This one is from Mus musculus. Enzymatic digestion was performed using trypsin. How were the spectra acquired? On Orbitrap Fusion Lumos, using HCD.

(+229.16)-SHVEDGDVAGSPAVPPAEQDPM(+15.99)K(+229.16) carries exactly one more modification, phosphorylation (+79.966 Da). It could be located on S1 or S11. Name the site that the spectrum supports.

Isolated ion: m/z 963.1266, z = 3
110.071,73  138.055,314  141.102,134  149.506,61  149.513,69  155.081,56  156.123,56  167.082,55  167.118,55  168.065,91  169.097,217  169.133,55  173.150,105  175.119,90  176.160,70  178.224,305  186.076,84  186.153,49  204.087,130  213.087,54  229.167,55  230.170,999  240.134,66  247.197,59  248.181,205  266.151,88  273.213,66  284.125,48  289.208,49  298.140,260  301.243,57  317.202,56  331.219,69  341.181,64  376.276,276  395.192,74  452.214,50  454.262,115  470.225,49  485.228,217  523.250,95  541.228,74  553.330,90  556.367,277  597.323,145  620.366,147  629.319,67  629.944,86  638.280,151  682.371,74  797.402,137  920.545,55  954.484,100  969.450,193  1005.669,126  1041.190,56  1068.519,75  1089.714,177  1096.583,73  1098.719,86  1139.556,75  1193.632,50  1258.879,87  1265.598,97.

site: S11 | peptide: (+229.16)-SHVEDGDVAGS(+79.97)PAVPPAEQDPM(+15.99)K(+229.16). Modification at S11 explains b2 at 454.262, b7^2 at 485.228 and b7 at 969.450; modification at S1 does not.

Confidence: 0.99
Ion assignments: 376.276 = y1, 620.366 = y3, 629.319 = y9^2, 317.202 = b1, 454.262 = b2, 553.330 = b3, 682.371 = b4, 797.402 = b5, 969.450 = b7, 485.228 = b7^2, 1068.519 = b8, 1139.556 = b9, 556.367 = y3-CH4SO, 1096.583 = y8-CH4SO, 1193.632 = y9-CH4SO, 597.323 = y9-CH4SO^2, 1265.598 = b11-H3PO4, 289.208 = a1, 266.151 = int(PPA), 298.140 = int(PAE), 395.192 = int(PPAE), 523.250 = int(PPAEQ), 541.228 = int(PAEQD), 638.280 = int(PPAEQD), 110.071 = immonium H, 230.170 = intact tag